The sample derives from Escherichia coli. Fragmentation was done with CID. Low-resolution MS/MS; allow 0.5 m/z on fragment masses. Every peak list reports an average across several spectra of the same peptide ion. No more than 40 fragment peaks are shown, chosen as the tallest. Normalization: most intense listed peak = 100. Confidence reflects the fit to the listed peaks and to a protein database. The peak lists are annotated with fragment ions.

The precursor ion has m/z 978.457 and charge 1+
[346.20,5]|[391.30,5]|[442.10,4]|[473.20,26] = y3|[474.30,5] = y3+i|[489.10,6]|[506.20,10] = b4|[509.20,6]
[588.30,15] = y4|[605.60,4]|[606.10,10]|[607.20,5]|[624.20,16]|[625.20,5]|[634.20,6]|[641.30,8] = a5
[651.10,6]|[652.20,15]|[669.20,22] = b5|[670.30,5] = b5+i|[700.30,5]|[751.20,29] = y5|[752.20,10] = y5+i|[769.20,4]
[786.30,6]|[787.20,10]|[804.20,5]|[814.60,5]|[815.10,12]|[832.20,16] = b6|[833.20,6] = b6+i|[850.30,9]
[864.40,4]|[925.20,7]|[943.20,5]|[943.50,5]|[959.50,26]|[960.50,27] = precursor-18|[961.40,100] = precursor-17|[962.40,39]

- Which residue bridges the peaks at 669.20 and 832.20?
  The observed gap, 163.00, agrees with the residue mass of tyrosine (Y), 163.06.

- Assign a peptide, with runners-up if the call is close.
  NIYDYYK, probability 0.99